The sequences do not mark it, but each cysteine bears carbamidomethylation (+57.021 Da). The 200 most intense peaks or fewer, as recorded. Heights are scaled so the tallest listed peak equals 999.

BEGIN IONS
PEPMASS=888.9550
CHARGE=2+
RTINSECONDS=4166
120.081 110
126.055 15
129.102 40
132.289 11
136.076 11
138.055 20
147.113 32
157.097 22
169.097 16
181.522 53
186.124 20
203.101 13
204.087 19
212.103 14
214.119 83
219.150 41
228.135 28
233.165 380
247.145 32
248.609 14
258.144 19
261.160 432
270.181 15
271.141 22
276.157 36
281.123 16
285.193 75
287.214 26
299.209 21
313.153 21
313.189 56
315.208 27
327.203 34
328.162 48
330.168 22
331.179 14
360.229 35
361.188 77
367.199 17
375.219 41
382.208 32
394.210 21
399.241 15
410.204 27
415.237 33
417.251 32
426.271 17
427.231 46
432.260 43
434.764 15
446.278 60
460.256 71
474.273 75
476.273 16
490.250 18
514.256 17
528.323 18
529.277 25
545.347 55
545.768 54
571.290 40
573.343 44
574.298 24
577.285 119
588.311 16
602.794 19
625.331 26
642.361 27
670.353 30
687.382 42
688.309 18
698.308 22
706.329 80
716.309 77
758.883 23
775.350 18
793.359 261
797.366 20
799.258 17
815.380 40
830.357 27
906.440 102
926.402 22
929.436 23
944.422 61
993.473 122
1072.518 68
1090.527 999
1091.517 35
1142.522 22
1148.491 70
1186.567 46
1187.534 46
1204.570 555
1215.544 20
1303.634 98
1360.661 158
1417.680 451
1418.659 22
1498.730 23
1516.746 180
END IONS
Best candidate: IFVGGVNPSLSESDVEK
Match probability: 0.99
Theoretical neutral mass: 1775.8941 Da; Mass error: +0.7 ppm; Intensity explained: 79%; Bond coverage: 15 of 16; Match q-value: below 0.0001; Species: Toxoplasma gondii; Precursor neutral mass: 1775.895 Da; Order not shown by the fragments: I1-F2
Interpreted peaks: 1090.527 y10+ | 1204.570 y11+ | 1417.680 y14+ | 261.160 b2+ | 233.165 a2+ | 793.359 y7+ | 1516.746 y15+ | 1360.661 y13+ | 993.473 y9+ | 577.285 y5+ | 120.081 immonium F | 906.440 y8+ | 1303.634 y12+ | 214.119 internal-VN | 706.329 y6+ | 361.188 internal-FVGG | 474.273 b5+ | 1072.518 y10-H2O+ | 446.278 a5+ | 313.189 internal-VGGV | 545.347 a6+ | 545.768 y10++ | 328.162 internal-GGVN | 1187.534 y11-NH3+ | 1186.567 y11-H2O+ | 573.343 b6+ | 687.382 b7+ | 219.150 internal-FV-CO | 375.219 y3+ | 129.102 y1-H2O+ | 276.157 y2+ | 360.229 b3+ | 147.113 y1+ | 417.251 b4+ | 247.145 internal-FV | 670.353 b7-NH3+ | 1498.730 y15-H2O+ | 758.883 y15++ | 271.141 internal-GVN | 330.168 internal-LSE | 157.097 internal-VG | 186.124 internal-VN-CO | 602.794 y11++ | 258.144 y2-H2O+ | 490.250 y4+ | 688.309 y6-H2O+ | 775.350 y7-H2O+ | 399.241 b4-H2O+ | 212.103 internal-NP

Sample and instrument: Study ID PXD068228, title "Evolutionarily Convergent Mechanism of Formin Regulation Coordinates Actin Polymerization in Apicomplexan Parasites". The analysed material came from Toxoplasma gondii ME49. Experimental condition: strain: ME49; extract: in-gel tryptic digest. The protease used was trypsin. The measurements were made on Orbitrap Eclipse.